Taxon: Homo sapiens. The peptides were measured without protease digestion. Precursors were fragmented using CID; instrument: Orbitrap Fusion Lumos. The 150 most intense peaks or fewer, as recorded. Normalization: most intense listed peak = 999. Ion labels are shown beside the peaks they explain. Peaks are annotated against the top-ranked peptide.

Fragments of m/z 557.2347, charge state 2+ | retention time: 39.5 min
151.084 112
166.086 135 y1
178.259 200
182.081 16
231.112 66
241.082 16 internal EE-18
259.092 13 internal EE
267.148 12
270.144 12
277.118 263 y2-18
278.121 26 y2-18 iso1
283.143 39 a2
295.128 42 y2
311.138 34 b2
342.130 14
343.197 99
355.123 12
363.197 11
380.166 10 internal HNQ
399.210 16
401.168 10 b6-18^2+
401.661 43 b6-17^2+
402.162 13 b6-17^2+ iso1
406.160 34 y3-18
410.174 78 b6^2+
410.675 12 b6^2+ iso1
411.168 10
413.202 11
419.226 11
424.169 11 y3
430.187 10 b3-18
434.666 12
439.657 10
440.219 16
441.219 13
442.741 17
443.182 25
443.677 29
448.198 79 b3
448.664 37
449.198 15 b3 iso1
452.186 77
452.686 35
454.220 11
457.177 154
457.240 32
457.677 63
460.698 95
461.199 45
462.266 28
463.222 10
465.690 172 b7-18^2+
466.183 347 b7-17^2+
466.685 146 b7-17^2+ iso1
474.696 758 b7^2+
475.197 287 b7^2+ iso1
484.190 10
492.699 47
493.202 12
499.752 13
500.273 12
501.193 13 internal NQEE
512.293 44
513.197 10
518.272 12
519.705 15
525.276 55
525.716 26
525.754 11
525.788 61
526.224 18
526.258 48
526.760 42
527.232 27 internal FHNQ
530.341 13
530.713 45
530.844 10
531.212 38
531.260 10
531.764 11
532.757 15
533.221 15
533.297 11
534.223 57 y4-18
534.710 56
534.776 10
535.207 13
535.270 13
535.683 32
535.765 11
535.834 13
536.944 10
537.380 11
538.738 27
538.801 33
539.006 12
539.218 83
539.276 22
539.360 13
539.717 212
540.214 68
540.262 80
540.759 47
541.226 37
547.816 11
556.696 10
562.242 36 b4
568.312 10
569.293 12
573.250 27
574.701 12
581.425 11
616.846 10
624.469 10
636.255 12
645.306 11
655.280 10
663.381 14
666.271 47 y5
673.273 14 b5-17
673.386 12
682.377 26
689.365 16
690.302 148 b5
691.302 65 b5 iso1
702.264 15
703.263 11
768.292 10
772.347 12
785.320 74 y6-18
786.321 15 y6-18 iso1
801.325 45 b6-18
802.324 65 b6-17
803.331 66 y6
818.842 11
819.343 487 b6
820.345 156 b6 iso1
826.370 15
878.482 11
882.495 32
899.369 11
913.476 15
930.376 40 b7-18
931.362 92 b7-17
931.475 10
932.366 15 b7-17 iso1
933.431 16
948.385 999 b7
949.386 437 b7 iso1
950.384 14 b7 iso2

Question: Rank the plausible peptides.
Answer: {"YFHNQEEF": "99%"}

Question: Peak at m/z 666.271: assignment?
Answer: m/z 666.271, ion y5, the last 5 residues (NQEEF), charge 1+.

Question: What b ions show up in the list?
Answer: b2, b3, b4, b5, b6 and b7.